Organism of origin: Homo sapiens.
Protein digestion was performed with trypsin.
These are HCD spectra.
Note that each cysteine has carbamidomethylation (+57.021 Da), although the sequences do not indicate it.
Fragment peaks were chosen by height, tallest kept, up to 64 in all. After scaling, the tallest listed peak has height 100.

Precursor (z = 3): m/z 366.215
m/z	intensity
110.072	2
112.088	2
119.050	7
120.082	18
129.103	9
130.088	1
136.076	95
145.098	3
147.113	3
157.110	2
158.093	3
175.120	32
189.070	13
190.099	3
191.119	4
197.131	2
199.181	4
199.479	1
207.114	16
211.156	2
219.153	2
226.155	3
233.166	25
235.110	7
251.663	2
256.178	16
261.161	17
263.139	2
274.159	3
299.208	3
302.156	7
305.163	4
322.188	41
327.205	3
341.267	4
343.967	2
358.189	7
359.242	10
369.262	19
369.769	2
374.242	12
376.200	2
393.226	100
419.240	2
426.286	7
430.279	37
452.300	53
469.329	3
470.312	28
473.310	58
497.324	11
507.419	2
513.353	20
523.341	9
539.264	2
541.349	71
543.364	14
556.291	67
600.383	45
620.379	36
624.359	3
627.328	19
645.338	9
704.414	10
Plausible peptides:
- RVLTAYAFR, 99%
Chemical formula: C51H81N15O12
Intensity explained: 63%
Cleavages seen: 7 of 8
Observed mass: 1095.623 Da
Fragment matches: 112.088 immonium R-NH3, 120.082 immonium F, 136.076 immonium Y, 157.110 y1-H2O, 158.093 y1-NH3, 175.120 y1, 207.114 int. AY-CO, 235.110 int. AY, 256.178 b2, 305.163 y2-NH3, 322.188 y2, 341.267 a3, 369.262 b3, 376.200 y3-NH3, 393.226 y3, 452.300 b4-H2O, 470.312 b4, 513.353 a5, 523.341 b5-H2O, 539.264 y4-NH3, 541.349 b5, 556.291 y4, 627.328 y5, 704.414 b6